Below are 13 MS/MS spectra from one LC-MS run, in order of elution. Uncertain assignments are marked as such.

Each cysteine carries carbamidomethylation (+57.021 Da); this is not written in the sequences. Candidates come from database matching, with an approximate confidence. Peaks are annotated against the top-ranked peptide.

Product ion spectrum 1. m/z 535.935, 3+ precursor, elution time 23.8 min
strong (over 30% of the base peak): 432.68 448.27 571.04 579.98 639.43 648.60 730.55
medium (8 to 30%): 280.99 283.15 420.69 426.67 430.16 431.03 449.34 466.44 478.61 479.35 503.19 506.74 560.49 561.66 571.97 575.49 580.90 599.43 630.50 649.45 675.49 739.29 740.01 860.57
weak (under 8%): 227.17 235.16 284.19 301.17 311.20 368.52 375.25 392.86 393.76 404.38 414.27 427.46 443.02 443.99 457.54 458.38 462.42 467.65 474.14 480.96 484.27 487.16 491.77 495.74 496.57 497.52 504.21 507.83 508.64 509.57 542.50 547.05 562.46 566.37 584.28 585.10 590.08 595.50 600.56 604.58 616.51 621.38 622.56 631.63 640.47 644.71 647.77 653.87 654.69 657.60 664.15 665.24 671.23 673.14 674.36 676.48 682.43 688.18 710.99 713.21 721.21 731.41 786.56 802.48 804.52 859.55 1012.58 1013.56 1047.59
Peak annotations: 375.25 y(3)+ +LN[+0.9840]K | 503.19 y(4)+ +K | 560.49 y(5)+ +G | 280.99 y(5)++ | 675.49 y(6)+ +D | 804.52 y(7)+ +E | 579.98 y(10)++ +PEK | 648.60 y(11)++ +H | 432.68 y(11)+++ | 311.20 b(2)+ +FY | 448.27 b(3)+ +H | 802.48 b(6)+ +PEK | 466.44 b(7)++ +E | 571.04 y(10)-H2O++ | 639.43 y(11)-H2O++ | 430.16 b(3)-H2O+ | 283.15 a(2)+ | 449.34 b(3)+ M+1 | 676.48 y(6)+ M+1
Interpretation: FYHPEKEDGKLN[+0.9840]K (confidence 95%)
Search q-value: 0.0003

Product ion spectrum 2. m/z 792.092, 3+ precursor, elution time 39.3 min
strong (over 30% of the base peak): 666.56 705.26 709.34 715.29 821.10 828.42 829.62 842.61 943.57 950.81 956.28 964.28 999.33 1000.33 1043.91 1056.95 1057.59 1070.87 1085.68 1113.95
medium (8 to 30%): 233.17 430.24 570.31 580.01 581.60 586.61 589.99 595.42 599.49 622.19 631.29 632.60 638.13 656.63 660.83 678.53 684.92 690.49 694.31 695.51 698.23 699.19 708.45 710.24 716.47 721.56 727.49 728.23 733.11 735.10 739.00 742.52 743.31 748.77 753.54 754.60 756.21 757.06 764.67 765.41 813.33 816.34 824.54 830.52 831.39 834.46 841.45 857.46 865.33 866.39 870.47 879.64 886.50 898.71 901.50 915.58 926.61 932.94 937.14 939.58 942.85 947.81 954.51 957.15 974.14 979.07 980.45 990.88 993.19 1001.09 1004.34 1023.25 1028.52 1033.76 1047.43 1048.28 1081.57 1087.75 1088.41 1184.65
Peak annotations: 430.24 y(4)+ | 715.29 y(7)+ +GNN | 828.42 y(8)+ +L | 1085.68 y(10)+ +EK | 1184.65 y(11)+ +V | 842.61 y(15)++ | 999.33 y(18)++ +SNI | 1056.95 y(19)++ +D | 595.42 b(10)++ | 709.34 b(12)++ +VE | 915.58 b(16)++ | 1070.87 b(19)++ +NPV | 821.10 b(14)-H2O++ | 233.17 a(2)+ | 705.26 y(13)++ or y(19)+++ | 956.28 y(17)++ or y(9)+ | 1113.95 b(20)++ or y(20)++ | 716.47 y(7)+ M+1
Interpretation: FLDSNIKFSHVEKLGNNPVSK selected as M+1 (confidence 99%)
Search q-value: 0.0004

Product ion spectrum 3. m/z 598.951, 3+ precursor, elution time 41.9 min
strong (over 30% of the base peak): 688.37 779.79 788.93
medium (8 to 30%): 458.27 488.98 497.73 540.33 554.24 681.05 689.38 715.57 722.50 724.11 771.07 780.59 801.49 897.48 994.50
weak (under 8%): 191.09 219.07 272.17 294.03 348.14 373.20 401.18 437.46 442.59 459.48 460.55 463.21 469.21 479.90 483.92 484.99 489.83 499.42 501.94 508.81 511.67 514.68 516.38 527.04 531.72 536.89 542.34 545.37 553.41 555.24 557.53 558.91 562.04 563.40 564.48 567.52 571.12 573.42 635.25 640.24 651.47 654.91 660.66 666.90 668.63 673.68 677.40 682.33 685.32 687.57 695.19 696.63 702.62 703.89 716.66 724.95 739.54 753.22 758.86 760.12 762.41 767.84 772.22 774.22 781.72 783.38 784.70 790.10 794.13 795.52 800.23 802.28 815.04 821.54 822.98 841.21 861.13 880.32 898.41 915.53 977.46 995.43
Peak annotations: 573.42 y(5)+ | 688.37 y(6)+ +N[+0.9840] | 801.49 y(7)+ +I | 915.53 y(8)+ +N | 788.93 y(14)++ | 219.07 b(2)+ +SM | 348.14 b(3)+ +E | 463.21 b(4)+ +D | 880.32 b(8)+ | 994.50 b(9)+ +N | 497.73 b(9)++ | 554.24 b(10)++ +I | 897.48 y(8)-H2O+ | 715.57 y(13)-H2O++ | 488.98 b(9)-H2O++ | 458.27 y(4)+ or y(8)++ | 779.79 y(14)-H2O++ or b(7)+ | 689.38 y(6)+ M+1 | 898.41 y(8)-H2O+ M+1 | 995.43 b(9)+ M+1
Interpretation: SMEDKGMTNIN[+0.9840]DGLLR (confidence 98%)
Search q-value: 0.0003

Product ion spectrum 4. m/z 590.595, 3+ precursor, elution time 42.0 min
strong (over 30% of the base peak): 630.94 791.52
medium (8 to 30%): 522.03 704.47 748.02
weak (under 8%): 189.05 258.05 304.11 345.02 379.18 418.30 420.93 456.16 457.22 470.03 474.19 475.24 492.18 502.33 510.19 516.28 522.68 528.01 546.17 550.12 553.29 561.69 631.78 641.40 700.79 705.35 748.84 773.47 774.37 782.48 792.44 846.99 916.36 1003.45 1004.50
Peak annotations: 379.18 y(3)+ +GFR | 1003.45 y(9)+ | 502.33 y(9)++ | 630.94 y(11)++ +PC | 420.93 y(11)+++ | 704.47 y(12)++ +F | 470.03 y(12)+++ | 748.02 y(13)++ +S | 791.52 y(14)++ +S | 528.01 y(14)+++ | 561.69 y(15)+++ +T | 510.19 b(5)+ | 782.48 y(14)-H2O++ | 522.03 y(14)-H2O+++ | 258.05 b(3)-H2O+ | 492.18 b(5)-H2O+ | 1004.50 y(9)+ M+1
Interpretation: STSSFPCPAGHFN[+0.9840]GFR (confidence 40%) / something unlisted (confidence 60%)

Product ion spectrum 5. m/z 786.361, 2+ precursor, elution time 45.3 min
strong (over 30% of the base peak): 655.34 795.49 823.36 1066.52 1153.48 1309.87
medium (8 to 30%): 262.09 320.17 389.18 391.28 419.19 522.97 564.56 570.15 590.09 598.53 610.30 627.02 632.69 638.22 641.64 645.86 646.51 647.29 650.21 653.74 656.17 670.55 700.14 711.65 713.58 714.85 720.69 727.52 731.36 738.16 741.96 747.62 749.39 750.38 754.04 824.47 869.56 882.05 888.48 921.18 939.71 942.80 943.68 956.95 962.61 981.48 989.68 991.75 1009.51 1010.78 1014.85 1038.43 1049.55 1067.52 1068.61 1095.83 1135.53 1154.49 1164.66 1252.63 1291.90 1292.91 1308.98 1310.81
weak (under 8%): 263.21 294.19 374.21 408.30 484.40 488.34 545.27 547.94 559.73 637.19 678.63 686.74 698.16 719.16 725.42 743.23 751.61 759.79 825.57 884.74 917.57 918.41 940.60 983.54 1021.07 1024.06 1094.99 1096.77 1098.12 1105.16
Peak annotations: none
Interpretation: no confident match

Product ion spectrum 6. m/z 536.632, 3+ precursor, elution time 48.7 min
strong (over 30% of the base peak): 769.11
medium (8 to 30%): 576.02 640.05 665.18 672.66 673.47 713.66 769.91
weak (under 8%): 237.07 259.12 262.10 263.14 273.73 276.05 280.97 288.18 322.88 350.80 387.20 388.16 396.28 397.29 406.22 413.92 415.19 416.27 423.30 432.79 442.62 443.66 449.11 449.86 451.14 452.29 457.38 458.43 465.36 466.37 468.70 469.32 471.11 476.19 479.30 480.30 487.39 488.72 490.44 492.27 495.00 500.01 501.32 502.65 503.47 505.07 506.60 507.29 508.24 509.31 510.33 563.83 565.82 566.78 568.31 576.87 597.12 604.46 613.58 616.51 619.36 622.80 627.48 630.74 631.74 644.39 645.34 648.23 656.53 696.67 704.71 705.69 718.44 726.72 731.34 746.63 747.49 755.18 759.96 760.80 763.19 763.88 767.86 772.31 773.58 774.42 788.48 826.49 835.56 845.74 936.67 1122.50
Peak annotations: 416.27 y(3)+ +LKR | 773.58 y(6)+ +EEV | 387.20 y(6)++ | 936.67 y(7)+ +Y | 468.70 y(7)++ | 774.42 y(6)+ M+1
Interpretation: VTFQLT[-18.0106]YEEVLKR (confidence 55%) / VT[-18.0106]FQLTYEEVLKR (confidence 35%)
The site of the modification is ambiguous.

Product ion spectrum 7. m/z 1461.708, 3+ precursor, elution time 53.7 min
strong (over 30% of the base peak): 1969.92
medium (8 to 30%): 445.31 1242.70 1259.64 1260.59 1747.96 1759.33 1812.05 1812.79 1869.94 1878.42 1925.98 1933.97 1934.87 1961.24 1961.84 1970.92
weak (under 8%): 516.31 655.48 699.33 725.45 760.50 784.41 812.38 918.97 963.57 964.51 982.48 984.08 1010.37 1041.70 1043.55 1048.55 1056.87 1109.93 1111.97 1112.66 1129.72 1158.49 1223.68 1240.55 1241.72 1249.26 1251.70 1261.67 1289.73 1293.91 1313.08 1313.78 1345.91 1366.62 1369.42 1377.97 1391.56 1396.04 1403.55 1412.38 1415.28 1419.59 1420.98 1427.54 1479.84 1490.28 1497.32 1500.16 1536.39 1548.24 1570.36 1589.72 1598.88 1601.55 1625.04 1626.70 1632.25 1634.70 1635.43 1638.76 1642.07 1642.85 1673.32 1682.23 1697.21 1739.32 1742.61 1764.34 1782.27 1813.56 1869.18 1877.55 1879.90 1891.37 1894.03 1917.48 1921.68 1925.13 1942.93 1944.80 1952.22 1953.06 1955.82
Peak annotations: 445.31 y(4)+ | 516.31 y(5)+ +A | 760.50 y(7)+ +ML | 1259.64 b(11)+ | 1598.88 b(14)+ +PEL | 1249.26 b(21)++ | 1747.96 b(29)++ | 1812.05 b(30)++ +Q | 1877.55 b(31)++ +M | 1933.97 b(32)++ +L | 1969.92 b(33)++ +A | 1241.72 b(11)-H2O+ | 1242.70 b(11)-NH3+ | 1961.24 b(33)-NH3++ | 1260.59 b(11)+ M+1
Interpretation: EKESQDKTLSLPELEQQQEQQQEQQQEQVQMLAPLES selected as M+1 (confidence 60%) / something unlisted (confidence 40%)

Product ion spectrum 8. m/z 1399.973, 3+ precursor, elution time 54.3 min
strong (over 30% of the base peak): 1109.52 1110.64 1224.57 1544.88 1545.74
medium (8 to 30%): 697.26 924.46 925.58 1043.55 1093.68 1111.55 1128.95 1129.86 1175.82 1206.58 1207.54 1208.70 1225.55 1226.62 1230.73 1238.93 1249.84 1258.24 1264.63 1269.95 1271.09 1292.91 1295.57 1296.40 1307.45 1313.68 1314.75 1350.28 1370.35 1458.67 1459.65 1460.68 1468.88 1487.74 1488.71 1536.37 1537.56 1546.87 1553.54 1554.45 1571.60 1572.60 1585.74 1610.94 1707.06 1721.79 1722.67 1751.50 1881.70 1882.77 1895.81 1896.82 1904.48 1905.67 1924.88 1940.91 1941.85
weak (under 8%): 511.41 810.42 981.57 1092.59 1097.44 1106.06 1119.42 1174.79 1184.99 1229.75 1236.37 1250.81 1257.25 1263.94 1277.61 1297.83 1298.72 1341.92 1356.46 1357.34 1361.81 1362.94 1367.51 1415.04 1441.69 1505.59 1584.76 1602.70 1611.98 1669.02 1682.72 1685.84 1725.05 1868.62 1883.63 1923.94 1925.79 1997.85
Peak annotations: 697.26 y(6)+ | 810.42 y(7)+ +I | 924.46 y(8)+ +N | 1109.52 y(10)+ +GK | 1224.57 y(11)+ +N[+0.9840] | 1295.57 y(12)+ +A | 1458.67 y(13)+ +Y | 1571.60 y(14)+ +I | 1238.93 y(21)++ | 1357.34 y(23)++ +VH | 1669.02 y(28)++ | 1584.76 b(13)+ | 1721.79 b(14)+ +H | 1881.70 b(15)+ +C | 1128.95 b(18)++ +PYD | 1487.74 b(24)++ | 1751.50 b(29)++ | 1997.85 b(33)++ | 1206.58 y(11)-H2O+ | 1207.54 y(11)-NH3+ | 1277.61 y(12)-H2O+ | 1441.69 y(13)-NH3+ | 1682.72 y(15)-NH3+ | 1923.94 y(17)-H2O+ | 1924.88 y(17)-NH3+ | 1298.72 y(22)-H2O++ | 1895.81 y(32)-H2O++ | 1361.81 b(22)-H2O++ | 1536.37 b(25)-H2O++ | 1685.84 b(28)-H2O++ | 1307.45 y(22)++ or y(33)-H2O+++ | 1544.88 y(26)-H2O++ or b(25)++ | 1208.70 y(11)-NH3+ M+1 | 1225.55 y(11)+ M+1 | 1296.40 y(12)+ M+1 | 1459.65 y(13)+ M+1 | 1722.67 b(14)+ M+1 | 1882.77 b(15)+ M+1 | 1925.79 y(17)-NH3+ M+1
Interpretation: FLEPFDIDDHQQVHCPYDQ[+0.9840]LQIYAN[+0.9840]GKNIGEFCGK (confidence 35%) / FLEPFDIDDHQQVHCPYDQLQ[+0.9840]IYAN[+0.9840]GKNIGEFCGK (confidence 20%) / FLEPFDIDDHQQ[+0.9840]VHCPYDQLQIYAN[+0.9840]GKNIGEFCGK (confidence 15%) / FLEPFDIDDHQ[+0.9840]QVHCPYDQLQIYAN[+0.9840]GKNIGEFCGK (confidence 10%) / something unlisted (confidence 20%)
The site of the modification is ambiguous.

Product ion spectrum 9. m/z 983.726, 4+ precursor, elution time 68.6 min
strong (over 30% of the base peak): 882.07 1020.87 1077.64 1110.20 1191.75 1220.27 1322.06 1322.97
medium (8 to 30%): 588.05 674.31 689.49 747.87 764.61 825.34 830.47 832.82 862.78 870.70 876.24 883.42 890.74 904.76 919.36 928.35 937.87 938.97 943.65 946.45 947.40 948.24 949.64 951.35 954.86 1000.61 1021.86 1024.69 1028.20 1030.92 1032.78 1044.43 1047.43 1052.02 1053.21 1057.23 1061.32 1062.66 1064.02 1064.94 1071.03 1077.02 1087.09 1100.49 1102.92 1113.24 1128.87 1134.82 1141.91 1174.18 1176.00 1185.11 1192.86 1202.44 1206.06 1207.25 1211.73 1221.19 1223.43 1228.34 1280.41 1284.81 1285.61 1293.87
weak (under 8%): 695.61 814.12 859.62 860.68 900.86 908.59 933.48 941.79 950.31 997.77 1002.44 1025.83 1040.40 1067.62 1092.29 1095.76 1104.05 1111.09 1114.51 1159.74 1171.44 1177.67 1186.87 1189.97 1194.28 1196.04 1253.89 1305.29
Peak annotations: 830.47 y(7)+ | 943.65 y(8)+ +L | 1020.87 y(17)++ | 1077.64 y(18)++ +L | 1134.82 y(19)++ +N | 1191.75 y(20)++ +N | 1220.27 y(21)++ +G | 1293.87 y(22)++ +F | 1322.06 y(23)++ +G | 882.07 y(23)+++ | 689.49 b(7)+ | 1062.66 b(10)+ +PLY | 946.45 b(18)++
Interpretation: N[+0.9840]AIGGKFPLYNLGFGNNLNYNFLEN[+0.9840]MALENHGFAR (confidence 50%) / N[+0.9840]AIGGKFPLYNLGFGNNLN[+0.9840]YNFLENMALENHGFAR (confidence 15%) / N[+0.9840]AIGGKFPLYNLGFGNNLNYN[+0.9840]FLENMALENHGFAR (confidence 10%) / N[+0.9840]AIGGKFPLYNLGFGNNLNYNFLENMALEN[+0.9840]HGFAR (confidence 5%) / something unlisted (confidence 20%)
The site of the modification is ambiguous.

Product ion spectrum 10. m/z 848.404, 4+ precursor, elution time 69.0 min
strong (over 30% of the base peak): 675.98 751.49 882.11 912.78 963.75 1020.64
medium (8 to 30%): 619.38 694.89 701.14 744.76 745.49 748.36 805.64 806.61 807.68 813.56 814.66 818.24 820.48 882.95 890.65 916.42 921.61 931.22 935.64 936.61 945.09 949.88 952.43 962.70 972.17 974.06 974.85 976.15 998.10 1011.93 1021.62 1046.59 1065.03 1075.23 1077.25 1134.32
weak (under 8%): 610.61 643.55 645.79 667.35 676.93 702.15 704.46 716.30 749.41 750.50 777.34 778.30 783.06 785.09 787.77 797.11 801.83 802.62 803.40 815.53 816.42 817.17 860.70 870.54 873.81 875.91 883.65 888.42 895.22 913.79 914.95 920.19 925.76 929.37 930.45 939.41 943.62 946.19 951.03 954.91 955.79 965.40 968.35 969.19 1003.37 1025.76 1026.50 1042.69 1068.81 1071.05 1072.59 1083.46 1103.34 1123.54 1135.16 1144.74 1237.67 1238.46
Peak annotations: 943.62 y(8)+ | 694.89 y(12)++ | 751.49 y(13)++ +L | 882.11 y(15)++ +NF | 963.75 y(16)++ +Y | 1020.64 y(17)++ +N[+0.9840] | 748.36 b(6)+ | 952.43 b(8)+ +GF | 1237.67 b(11)+ +GNN | 675.98 b(12)++ +L | 936.61 b(16)-H2O++ | 1011.93 y(26)+++ or y(17)-H2O++ | 749.41 b(6)+ M+1
Interpretation: FPLYNLGFGNNLN[+0.9840]YNFLENMALENHGFAR (confidence 30%) / FPLYNLGFGNNLNYN[+0.9840]FLENMALENHGFAR (confidence 20%) / FPLYNLGFGNNLNYNFLENMALENHGFAR selected as M+1 (confidence 10%) / FPLYNLGFGN[+0.9840]NLNYNFLENMALENHGFAR (confidence 10%) / something unlisted (confidence 30%)

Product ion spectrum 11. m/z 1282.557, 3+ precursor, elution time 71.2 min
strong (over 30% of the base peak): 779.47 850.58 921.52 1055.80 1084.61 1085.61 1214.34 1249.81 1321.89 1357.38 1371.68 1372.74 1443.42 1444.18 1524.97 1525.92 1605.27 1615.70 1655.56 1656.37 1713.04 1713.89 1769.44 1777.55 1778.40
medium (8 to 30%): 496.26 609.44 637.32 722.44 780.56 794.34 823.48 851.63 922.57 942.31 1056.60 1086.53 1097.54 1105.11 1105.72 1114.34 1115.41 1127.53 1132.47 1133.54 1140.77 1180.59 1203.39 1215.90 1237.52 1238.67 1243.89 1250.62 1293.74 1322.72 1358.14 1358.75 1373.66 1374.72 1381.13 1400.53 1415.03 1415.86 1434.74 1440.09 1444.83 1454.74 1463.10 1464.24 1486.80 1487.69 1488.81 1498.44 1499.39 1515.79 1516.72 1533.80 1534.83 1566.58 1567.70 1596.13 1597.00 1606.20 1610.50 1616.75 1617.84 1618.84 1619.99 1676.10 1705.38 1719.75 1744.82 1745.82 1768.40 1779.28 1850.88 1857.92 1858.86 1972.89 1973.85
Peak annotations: none
Interpretation: unknown

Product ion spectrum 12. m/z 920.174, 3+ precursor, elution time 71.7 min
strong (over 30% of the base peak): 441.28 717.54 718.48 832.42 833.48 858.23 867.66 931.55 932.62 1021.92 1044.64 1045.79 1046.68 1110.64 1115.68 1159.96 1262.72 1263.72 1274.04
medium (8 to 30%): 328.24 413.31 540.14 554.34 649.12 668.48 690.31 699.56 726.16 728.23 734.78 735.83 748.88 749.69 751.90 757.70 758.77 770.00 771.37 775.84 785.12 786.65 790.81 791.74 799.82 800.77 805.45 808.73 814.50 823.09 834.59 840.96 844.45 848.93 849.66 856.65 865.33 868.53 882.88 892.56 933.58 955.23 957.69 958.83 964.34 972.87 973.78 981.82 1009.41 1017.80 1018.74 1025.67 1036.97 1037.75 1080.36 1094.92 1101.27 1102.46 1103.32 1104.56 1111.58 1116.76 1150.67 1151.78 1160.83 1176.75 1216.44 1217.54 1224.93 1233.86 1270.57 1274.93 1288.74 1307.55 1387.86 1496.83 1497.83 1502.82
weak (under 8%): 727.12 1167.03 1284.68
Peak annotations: 554.34 y(4)+ | 717.54 y(5)+ +Y | 832.42 y(6)+ +N[+0.9840] | 931.55 y(7)+ +V | 1044.64 y(8)+ +L | 1115.68 y(9)+ +A | 1262.72 y(10)+ +F | 867.66 y(14)++ | 981.82 y(16)++ +LD | 1216.44 y(20)++ | 1274.04 y(21)++ +D | 328.24 b(3)+ +IVD | 668.48 b(6)+ +LVK | 1025.67 b(9)+ +ELD | 649.12 b(11)++ +RD | 699.56 b(12)++ +T | 1496.83 b(13)+ +V | 748.88 b(13)++ | 858.23 b(15)++ +FA | 964.34 b(17)++ +LV | 1021.92 b(18)++ +N[+0.9840] | 1103.32 b(19)++ +Y | 814.50 y(6)-H2O+ | 892.56 b(8)-H2O+ | 955.23 b(17)-H2O++ | 413.31 a(4)+ | 441.28 y(3)+ or b(4)+ | 1150.67 b(20)-H2O++ or y(19)-H2O++ | 1159.96 y(19)++ or b(20)++ | 718.48 y(5)+ M+1 | 833.48 y(6)+ M+1 | 932.62 y(7)+ M+1 | 1045.79 y(8)+ M+1 | 1116.76 y(9)+ M+1 | 1263.72 y(10)+ M+1 | 1497.83 b(13)+ M+1
Interpretation: IVDLVKELDRDTVFALVN[+0.9840]YIFFK (confidence 98%)
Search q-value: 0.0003

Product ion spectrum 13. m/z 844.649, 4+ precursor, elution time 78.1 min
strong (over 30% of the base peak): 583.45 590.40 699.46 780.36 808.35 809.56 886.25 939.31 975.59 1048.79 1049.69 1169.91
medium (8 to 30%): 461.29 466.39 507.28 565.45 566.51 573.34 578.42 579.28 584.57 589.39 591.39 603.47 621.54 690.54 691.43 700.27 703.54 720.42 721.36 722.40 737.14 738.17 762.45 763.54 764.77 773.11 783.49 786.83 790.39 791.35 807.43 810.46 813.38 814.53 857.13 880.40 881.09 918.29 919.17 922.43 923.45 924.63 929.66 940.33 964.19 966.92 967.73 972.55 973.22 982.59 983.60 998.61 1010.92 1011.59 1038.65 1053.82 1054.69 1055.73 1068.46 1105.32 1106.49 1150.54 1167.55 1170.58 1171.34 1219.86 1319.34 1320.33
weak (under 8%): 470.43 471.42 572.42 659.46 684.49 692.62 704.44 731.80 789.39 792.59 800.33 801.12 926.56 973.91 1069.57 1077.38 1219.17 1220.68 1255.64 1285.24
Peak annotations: 461.29 y(4)+ | 590.40 y(5)+ +E | 721.36 y(6)+ +M | 808.35 y(7)+ +S | 939.31 y(8)+ +M | 470.43 y(8)++ | 1038.65 y(9)+ +V | 1167.55 y(10)+ +E | 1077.38 y(18)++ | 583.45 b(10)++ | 918.29 b(16)++ | 1048.79 b(18)++ +NF | 699.46 b(18)+++ | 1105.32 b(19)++ +L | 1169.91 b(20)++ +E | 780.36 b(20)+++ | 1219.17 b(21)++ +V | 886.25 b(23)+++ +MS | 572.42 y(5)-H2O+ | 790.39 y(7)-H2O+ | 791.35 y(7)-NH3+ | 1255.64 y(22)-H2O++ | 786.83 b(14)++ or y(20)+++ | 591.39 y(5)+ M+1 | 722.40 y(6)+ M+1 | 940.33 y(8)+ M+1
Interpretation: GRFPLYNLGFGHNVDFNFLEVMSMENN[+0.9840]GR (confidence 80%) / GRFPLYNLGFGHNVDFNFLEVMSMEN[+0.9840]NGR (confidence 15%)
The site of the modification is ambiguous.

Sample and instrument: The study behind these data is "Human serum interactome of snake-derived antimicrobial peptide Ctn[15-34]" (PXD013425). In terms of species, the sample is from Homo sapiens. Protease: trypsin. The peptide ions were fragmented by CID; the mass spectrometer was LTQ Orbitrap Velos. Fragment masses are of low resolution, good to about 0.5 m/z.